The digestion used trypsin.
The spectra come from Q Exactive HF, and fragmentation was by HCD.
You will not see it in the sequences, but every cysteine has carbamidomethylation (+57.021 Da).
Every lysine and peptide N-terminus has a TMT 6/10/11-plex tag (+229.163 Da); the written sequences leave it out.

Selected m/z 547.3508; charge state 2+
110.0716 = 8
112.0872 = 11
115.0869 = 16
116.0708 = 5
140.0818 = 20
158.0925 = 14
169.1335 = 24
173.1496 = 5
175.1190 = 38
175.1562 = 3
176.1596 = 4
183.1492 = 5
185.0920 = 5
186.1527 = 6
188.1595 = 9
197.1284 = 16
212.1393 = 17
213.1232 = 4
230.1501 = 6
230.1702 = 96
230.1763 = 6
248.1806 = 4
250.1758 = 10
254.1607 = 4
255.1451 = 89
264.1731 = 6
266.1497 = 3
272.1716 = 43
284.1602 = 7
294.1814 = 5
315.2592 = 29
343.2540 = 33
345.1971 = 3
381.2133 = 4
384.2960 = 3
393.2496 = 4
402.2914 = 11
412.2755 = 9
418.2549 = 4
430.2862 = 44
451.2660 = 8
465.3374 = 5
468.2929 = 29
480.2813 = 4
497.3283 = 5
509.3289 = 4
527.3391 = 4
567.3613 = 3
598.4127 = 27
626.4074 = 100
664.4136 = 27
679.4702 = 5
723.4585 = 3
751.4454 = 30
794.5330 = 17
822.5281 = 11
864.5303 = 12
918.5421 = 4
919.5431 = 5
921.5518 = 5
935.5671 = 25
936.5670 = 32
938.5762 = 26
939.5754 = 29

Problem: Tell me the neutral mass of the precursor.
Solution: It is 1092.687 Da, since (m/z − 1.00728) × 2 gives that value.

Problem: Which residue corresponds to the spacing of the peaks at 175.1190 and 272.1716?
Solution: It works out to 97.0526, which fits proline (P) (residue mass 97.0528).

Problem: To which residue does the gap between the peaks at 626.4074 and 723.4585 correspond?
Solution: The two peaks differ by 97.0511; this matches proline (P), residue mass 97.0528.

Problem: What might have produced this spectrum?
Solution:
1. LSPVPVPR 0.99

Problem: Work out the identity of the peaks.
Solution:
  112.0872 R-NH3 immonium
  158.0925 y1-NH3
  169.1335 internal-PV-CO
  175.1190 y1
  185.0920 internal-SP
  197.1284 internal-PV
  230.1702 cleaved tag
  254.1607 y2-H2O
  255.1451 y2-NH3
  266.1497 internal-SPV-H2O
  272.1716 y2
  284.1602 internal-SPV
  294.1814 internal-PVP
  315.2592 a1
  343.2540 b1
  381.2133 internal-SPVP
  393.2496 internal-PVPV
  402.2914 a2
  412.2755 b2-H2O
  430.2862 b2
  451.2660 y4-NH3
  468.2929 y4
  509.3289 b3-H2O
  527.3391 b3
  567.3613 y5
  598.4127 a4
  626.4074 b4
  664.4136 y6
  723.4585 b5
  751.4454 y7
  794.5330 a6
  822.5281 b6

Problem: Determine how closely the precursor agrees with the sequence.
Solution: Referenced to the computed m/z of 547.3502, the error is +1.1 ppm.

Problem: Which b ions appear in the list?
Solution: b1, b2, b3, b4, b5 and b6.